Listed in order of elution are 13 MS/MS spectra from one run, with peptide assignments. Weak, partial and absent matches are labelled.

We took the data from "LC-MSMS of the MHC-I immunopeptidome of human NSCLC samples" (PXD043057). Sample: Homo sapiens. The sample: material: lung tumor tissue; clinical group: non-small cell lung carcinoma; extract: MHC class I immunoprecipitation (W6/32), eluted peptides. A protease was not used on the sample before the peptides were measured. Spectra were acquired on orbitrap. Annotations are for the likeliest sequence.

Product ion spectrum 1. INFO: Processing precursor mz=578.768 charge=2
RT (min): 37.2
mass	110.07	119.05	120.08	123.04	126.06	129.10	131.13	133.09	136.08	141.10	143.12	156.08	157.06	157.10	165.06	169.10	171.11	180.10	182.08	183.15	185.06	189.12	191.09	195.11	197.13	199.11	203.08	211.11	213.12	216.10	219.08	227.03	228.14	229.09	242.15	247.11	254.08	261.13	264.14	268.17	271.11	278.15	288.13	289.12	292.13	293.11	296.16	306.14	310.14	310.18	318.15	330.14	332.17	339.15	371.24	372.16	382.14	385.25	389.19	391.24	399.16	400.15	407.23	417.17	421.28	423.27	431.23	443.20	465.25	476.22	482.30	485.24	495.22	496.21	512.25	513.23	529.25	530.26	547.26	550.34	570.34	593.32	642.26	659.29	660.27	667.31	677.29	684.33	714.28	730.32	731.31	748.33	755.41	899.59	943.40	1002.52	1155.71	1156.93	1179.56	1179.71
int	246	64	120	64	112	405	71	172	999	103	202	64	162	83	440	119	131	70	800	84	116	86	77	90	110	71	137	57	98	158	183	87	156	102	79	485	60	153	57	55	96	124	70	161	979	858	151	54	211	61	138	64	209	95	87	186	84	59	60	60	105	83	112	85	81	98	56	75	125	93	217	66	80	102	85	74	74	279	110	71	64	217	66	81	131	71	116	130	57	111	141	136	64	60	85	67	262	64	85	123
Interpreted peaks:
182.08 → y1 +Y
310.14 → y2 +Q
289.12 → b3 +SNS
417.17 → b4 +Q
530.26 → b5 +L
677.29 → b6 +M[+15.9949]
748.33 → b7 +A
292.13 → y2-18
293.11 → y2-17
185.06 → b2-17
271.11 → b3-18
399.16 → b4-18
400.15 → b4-17
512.25 → b5-18
513.23 → b5-17
659.29 → b6-18
660.27 → b6-17
684.33 → b7-64
730.32 → b7-18
731.31 → b7-17
318.15 → int M[+15.9949]AV
330.14 → int NSQ
332.17 → int LM[+15.9949]A
389.19 → int QLM[+15.9949]
431.23 → int LM[+15.9949]AV
476.22 → int SQLM[+15.9949]
136.08 → Y immonium
Interpretation: SNSQLM[+15.9949]AVQY 0.99
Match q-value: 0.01 | Neutral mass: 1155.521 Da

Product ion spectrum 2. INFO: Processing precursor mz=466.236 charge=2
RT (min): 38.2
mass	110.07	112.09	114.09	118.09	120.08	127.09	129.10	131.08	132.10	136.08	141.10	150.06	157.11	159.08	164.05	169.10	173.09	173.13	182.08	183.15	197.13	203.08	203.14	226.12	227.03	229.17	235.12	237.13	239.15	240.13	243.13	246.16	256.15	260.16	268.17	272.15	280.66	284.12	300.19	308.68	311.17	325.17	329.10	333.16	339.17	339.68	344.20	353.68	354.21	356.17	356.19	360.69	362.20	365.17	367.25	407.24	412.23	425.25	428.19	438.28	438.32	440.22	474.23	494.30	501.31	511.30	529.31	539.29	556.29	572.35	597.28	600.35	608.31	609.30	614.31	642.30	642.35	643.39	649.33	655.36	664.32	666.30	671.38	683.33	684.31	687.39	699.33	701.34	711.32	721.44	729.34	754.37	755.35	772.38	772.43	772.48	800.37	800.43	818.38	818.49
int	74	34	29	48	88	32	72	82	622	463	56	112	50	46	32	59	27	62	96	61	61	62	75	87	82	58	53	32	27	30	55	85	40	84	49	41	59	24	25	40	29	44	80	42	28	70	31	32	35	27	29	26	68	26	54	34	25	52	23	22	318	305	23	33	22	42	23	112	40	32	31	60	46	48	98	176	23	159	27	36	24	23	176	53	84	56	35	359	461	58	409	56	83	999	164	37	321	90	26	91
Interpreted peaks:
132.10 → y1 +L
203.14 → y2 +A
440.22 → b4
539.29 → b5 +V
642.30 → b6 +C
729.34 → b7 +S
365.17 → b7^2+
800.37 → b8 +A
114.09 → y1-18
474.23 → y5-18
237.13 → b2-17
711.32 → b7-18
356.17 → b7-18^2+
412.23 → a4
511.30 → a5
614.31 → a6
701.34 → a7
772.38 → a8
284.12 → int PGE
112.09 → R-17 immonium
Interpretation: RPGEVCSAL 0.90
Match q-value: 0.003 | Neutral mass: 930.457 Da
Probable co-eluting peptide: LPARPPPAL (2+, m/z 466.29): y3 300.19, b4 438.28, y5 494.30, y7 721.44, y8 818.49

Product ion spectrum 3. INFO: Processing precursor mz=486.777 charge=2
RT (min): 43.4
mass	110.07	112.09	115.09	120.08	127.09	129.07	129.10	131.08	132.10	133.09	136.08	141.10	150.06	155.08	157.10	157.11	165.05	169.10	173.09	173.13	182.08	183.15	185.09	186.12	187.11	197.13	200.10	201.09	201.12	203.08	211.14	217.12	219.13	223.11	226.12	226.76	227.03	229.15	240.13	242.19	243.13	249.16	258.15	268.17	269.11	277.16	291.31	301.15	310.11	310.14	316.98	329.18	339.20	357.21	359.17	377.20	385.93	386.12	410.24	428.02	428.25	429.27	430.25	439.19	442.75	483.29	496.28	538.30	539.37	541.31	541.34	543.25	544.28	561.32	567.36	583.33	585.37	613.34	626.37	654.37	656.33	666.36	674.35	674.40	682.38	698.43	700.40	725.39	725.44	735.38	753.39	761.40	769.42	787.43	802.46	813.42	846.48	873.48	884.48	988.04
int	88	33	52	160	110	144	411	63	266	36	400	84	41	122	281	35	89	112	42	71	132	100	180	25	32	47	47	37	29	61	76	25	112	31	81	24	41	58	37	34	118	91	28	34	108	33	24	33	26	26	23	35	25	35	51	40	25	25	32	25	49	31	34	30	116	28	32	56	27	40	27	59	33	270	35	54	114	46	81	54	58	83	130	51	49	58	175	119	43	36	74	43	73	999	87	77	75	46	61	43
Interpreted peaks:
132.10 → y1 +L
229.15 → y2 +P
429.27 → y4 +SL
585.37 → y5 +R
787.43 → y7 +DS
186.12 → b2 +KG
301.15 → b3 +D
544.28 → b5 +SR
211.14 → y2-18
567.36 → y5-18
769.42 → y7-18
169.10 → b2-17
359.17 → int DSR
112.09 → R-17 immonium
Interpretation: KGDSRSLPL 0.80; or something else 0.20
Neutral mass: 971.539 Da

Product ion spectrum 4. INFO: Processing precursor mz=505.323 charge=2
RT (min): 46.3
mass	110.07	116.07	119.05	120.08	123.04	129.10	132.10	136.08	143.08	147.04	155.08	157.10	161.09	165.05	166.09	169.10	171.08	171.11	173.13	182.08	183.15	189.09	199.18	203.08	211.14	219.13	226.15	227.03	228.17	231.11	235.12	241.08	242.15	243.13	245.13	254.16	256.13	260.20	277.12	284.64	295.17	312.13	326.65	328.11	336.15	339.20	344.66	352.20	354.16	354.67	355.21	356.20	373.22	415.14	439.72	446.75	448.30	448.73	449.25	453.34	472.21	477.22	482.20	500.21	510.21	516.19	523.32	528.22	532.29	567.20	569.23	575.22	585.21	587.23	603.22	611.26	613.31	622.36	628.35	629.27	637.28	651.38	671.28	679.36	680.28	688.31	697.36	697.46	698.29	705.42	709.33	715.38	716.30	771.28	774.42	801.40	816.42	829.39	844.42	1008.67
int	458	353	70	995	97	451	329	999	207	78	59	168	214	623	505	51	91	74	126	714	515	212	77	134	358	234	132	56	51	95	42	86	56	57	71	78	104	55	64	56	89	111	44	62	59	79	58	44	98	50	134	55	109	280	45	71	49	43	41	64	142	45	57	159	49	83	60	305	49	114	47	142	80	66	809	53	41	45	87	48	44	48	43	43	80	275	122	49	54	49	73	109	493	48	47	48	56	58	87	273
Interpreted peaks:
132.10 → y1 +L
260.20 → y2 +K
697.46 → y6
226.15 → b2 +KP
523.32 → b5 +SPL
651.38 → b6 +Q
Interpretation: KPSPLQVKL 0.60; or something else 0.40
Neutral mass: 1008.631 Da

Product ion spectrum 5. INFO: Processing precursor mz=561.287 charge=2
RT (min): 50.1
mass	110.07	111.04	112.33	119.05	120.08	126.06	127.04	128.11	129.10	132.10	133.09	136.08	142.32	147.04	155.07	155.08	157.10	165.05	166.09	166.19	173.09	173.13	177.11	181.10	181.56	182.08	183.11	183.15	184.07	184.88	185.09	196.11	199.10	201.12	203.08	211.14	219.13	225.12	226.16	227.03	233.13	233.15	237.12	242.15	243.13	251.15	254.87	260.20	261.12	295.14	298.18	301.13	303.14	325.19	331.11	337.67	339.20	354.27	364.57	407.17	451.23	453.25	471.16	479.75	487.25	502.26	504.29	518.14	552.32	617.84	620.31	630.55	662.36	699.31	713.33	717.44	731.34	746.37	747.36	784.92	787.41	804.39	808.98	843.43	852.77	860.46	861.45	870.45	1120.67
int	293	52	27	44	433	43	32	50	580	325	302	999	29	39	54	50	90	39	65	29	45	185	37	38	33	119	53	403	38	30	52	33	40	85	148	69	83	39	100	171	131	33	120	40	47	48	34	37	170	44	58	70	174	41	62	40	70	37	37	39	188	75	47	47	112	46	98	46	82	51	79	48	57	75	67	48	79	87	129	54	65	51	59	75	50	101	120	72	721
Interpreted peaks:
132.10 → y1 +L
260.20 → y2 +K
620.31 → y5 +NMD
861.45 → y7 +IQ
479.75 → y8^2+ +P
261.12 → b2 +YP
502.26 → b4 +IQ
731.34 → y6-17
843.43 → y7-18
233.13 → a2
339.20 → int PIQ
453.25 → int PIQN
699.31 → int PIQNMD
136.08 → Y immonium
Interpretation: YPIQNMDKL 0.75; or something else 0.25
Neutral mass: 1120.559 Da

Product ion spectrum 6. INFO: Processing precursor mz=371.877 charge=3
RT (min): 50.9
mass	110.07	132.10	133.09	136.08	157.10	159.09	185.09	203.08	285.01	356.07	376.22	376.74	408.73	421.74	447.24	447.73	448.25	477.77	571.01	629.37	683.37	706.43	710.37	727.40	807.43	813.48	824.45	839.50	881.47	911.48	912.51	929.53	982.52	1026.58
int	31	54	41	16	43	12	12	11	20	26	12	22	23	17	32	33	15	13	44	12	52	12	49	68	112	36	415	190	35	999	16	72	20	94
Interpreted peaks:
132.10 → y1 +L
929.53 → y7
1026.58 → y8 +P
185.09 → b2 +SP
683.37 → b5 +WRR
911.48 → b7 +LD
982.52 → b8 +A
912.51 → y7-17
447.24 → b7-18^2+
447.73 → b7-17^2+
157.10 → a2
824.45 → int PWRRLD
159.09 → W immonium
Interpretation: SPWRRLDAL 0.90
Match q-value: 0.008 | Neutral mass: 1112.609 Da

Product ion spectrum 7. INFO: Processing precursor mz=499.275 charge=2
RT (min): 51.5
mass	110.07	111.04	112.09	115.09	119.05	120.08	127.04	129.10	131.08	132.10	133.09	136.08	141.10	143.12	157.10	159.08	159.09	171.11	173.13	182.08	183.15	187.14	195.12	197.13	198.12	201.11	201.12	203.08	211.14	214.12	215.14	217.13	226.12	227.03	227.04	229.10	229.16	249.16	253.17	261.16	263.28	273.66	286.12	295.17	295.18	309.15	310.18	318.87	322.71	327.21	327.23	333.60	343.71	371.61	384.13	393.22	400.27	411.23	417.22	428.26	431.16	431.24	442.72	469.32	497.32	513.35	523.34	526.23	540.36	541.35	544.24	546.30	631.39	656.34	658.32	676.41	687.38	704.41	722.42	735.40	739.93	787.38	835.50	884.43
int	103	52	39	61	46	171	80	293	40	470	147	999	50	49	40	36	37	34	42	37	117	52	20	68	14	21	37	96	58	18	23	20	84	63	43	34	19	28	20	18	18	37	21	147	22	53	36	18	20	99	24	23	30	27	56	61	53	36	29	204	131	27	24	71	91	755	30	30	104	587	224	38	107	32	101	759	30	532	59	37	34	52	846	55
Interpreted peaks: no assignments
Interpretation: none found
Neutral mass: 996.535 Da

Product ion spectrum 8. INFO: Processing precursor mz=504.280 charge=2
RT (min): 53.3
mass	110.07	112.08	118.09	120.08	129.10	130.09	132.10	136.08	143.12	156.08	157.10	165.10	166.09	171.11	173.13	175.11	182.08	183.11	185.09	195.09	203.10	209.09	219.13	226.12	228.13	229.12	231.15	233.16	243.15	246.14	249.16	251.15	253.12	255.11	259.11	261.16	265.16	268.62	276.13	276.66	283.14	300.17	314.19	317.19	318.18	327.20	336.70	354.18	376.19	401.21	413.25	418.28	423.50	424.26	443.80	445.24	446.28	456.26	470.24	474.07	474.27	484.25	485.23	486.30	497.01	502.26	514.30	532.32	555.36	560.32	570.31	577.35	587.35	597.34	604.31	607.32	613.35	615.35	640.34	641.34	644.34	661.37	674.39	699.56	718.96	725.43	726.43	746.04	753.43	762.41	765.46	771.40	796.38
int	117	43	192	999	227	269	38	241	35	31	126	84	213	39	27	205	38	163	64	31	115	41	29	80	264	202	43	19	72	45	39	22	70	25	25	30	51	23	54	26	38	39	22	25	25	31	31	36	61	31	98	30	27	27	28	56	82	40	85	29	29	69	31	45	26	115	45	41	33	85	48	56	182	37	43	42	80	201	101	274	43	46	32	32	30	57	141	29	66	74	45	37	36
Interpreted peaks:
118.09 → y1 +V
246.14 → y2 +Q
203.10 → b2 +TT
445.24 → b4 +NK
502.26 → b5 +G
615.35 → b6 +L
762.41 → b7 +F
228.13 → y2-18
229.12 → y2-17
376.19 → y3-17
674.39 → y6-17
185.09 → b2-18
484.25 → b5-18
485.23 → b5-17
597.34 → b6-18
175.11 → a2
474.27 → a5
587.35 → a6
300.17 → int NKG
318.18 → int GLF
401.21 → int TNKG
413.25 → int NKGL
446.28 → int KGLF
120.08 → F immonium
Interpretation: TTNKGLFQV 0.95
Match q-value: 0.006 | Neutral mass: 1006.545 Da

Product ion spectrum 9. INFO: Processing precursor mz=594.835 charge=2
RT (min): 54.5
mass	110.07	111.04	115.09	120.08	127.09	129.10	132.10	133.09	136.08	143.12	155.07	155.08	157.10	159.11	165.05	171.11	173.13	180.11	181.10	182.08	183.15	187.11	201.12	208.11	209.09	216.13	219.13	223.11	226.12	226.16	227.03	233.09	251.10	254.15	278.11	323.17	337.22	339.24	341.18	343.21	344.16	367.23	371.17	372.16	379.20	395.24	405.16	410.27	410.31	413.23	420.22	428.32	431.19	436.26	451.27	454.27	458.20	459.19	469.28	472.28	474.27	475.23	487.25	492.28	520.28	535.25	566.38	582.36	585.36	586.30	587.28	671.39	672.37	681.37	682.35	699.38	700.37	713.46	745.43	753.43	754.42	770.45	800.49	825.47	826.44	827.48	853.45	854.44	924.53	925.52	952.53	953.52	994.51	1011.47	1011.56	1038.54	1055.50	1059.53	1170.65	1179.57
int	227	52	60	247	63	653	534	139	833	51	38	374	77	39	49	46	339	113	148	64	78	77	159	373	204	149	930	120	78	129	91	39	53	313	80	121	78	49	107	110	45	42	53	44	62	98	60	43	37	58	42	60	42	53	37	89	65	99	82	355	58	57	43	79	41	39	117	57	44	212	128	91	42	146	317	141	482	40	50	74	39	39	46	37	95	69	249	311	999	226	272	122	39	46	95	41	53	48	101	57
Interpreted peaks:
132.10 → y1 +L
219.13 → y2 +S
472.28 → y5 +PGV
585.36 → y6 +L
713.46 → y7 +K
800.49 → y8 +S
226.12 → b2 +QP
201.12 → y2-18
454.27 → y5-18
208.11 → b2-18
209.09 → b2-17
371.17 → b3-18
372.16 → b3-17
458.20 → b4-18
459.19 → b4-17
586.30 → b5-18
587.28 → b5-17
699.38 → b6-18
700.37 → b6-17
853.45 → b8-18
854.44 → b8-17
952.53 → b9-18
953.52 → b9-17
520.28 → b10-18^2+
127.09 → int PG-28
129.10 → int GV-28
155.08 → int PG
157.10 → int GV
159.11 → int VS-28
187.11 → int VS
216.13 → int SK
223.11 → int YS-28
233.09 → int YS-18
251.10 → int YS
254.15 → int PGV
339.24 → int KLP
341.18 → int PGVS
367.23 → int LPGV
379.20 → int YSK
492.28 → int YSKL
136.08 → Y immonium
Interpretation: QPYSKLPGVSL 0.99
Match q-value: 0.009 | Neutral mass: 1187.655 Da

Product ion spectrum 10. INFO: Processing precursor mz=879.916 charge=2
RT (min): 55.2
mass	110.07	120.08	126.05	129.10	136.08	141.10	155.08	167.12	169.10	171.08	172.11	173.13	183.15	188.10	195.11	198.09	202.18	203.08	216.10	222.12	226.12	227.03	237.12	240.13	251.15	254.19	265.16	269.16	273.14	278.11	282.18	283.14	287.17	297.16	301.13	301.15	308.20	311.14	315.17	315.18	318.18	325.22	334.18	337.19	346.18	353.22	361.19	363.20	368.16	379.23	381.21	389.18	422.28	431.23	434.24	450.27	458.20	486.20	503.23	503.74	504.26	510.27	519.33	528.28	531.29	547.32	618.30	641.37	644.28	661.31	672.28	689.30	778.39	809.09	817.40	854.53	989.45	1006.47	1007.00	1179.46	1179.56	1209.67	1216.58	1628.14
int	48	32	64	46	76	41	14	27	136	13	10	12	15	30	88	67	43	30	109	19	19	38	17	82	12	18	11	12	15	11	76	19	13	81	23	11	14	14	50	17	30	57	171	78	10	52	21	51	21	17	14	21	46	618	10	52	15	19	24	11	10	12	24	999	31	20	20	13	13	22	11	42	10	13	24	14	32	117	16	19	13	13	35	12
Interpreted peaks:
318.18 → y3 +KGN
504.26 → y4 +W
618.30 → y5 +N
1006.47 → y9
503.74 → y9^2+
216.10 → b2 +NT
315.17 → b3 +V
301.15 → y3-17
989.45 → y9-17
198.09 → b2-18
297.16 → b3-18
188.10 → a2
287.17 → a3
120.08 → F immonium
136.08 → Y immonium
Interpretation: NTVYFGAPGAYNWKGN 0.90
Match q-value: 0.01 | Neutral mass: 1757.817 Da

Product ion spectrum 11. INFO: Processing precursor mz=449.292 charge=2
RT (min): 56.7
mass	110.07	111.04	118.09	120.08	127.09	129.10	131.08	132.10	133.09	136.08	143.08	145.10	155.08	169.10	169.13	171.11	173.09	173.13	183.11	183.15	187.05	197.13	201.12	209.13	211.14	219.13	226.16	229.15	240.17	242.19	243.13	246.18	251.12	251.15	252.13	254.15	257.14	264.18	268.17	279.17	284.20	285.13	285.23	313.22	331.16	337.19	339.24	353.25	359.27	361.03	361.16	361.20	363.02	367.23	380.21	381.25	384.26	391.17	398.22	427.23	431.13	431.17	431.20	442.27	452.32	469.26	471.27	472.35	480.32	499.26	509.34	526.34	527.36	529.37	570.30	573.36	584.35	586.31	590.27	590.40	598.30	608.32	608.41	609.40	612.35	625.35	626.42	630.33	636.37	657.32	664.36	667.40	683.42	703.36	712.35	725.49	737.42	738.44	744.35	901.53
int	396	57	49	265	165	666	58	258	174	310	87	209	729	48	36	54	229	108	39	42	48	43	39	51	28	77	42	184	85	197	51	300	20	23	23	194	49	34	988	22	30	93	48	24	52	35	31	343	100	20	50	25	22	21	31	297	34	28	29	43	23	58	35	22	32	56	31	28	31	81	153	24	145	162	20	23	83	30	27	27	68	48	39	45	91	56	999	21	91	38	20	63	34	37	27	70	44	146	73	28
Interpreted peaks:
118.09 → y1 +V
246.18 → y2 +K
359.27 → y3 +L
472.35 → y4 +L
529.37 → y5 +G
626.42 → y6 +P
725.49 → y7 +V
173.09 → b2 +AT
229.15 → y2-17
609.40 → y6-17
155.08 → b2-18
254.15 → b3-18
145.10 → a2
268.17 → int PGL
284.20 → int GLL
367.23 → int VPGL
381.25 → int PGLL
509.34 → int PGLLK
Interpretation: ATVPGLLKV 0.99
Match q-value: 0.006 | Neutral mass: 896.569 Da

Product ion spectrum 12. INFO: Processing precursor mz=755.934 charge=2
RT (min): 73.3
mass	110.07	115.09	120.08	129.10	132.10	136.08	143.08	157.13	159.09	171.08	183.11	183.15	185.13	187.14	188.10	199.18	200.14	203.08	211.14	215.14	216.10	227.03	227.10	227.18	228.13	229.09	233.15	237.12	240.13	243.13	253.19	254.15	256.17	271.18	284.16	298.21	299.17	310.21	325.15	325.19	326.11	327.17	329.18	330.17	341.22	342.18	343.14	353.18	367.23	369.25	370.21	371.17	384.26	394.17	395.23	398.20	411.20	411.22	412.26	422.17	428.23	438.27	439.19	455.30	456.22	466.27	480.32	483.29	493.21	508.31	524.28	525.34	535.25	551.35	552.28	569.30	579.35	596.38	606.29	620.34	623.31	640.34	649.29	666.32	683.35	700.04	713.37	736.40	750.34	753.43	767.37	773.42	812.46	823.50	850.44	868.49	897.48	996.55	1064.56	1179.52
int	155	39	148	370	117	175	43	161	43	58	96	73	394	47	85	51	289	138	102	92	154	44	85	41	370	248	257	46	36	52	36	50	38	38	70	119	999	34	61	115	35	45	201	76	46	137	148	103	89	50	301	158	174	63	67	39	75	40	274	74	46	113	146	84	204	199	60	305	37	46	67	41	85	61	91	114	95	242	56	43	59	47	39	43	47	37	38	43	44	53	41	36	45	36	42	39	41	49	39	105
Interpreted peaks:
132.10 → y1 +L
233.15 → y2 +T
185.13 → b2 +LA
299.17 → b3 +N
412.26 → b4 +I
483.29 → b5 +A
596.38 → b6 +I
823.50 → b8 +LN
215.14 → y2-18
329.18 → y3-18
330.17 → y3-17
897.48 → y8-18
395.23 → b4-17
466.27 → b5-17
579.35 → b6-17
157.13 → a2
271.18 → a3
384.26 → a4
455.30 → a5
298.21 → int IAI
341.22 → int ILN
342.18 → int LNN
343.14 → int NNN
370.21 → int ANIA
456.22 → int LNNN
Interpretation: LANIAILNNNLNTL 0.98
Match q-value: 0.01 | Neutral mass: 1509.853 Da

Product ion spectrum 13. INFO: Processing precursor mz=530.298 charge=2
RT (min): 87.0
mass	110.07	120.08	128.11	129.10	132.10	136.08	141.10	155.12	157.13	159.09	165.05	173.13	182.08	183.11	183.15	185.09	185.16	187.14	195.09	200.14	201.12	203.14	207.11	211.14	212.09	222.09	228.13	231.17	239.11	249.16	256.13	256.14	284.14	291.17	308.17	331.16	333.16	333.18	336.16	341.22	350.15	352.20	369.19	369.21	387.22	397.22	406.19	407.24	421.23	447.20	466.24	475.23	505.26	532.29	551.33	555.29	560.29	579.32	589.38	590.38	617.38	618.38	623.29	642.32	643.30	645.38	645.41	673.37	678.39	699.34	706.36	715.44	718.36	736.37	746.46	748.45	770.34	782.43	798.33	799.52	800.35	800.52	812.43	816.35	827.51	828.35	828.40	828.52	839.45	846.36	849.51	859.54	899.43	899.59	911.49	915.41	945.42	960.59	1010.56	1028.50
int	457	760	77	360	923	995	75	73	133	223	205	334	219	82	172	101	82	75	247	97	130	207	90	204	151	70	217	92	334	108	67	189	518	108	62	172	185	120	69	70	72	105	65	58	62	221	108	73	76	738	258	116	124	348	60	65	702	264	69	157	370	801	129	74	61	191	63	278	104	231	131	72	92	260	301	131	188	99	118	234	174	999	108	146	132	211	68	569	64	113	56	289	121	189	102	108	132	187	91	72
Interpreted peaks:
132.10 → y1 +L
203.14 → y2 +A
387.22 → y4 +PS
211.14 → b2 +LP
397.22 → b3 +W
560.29 → b4 +Y
673.37 → b5 +L
369.21 → y4-18
839.45 → b7-18
183.15 → a2
532.29 → a4
645.38 → a5
256.13 → int PSA
447.20 → int PWY
136.08 → Y immonium
159.09 → W immonium
Interpretation: LPWYLPSAL 0.95
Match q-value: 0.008 | Neutral mass: 1058.581 Da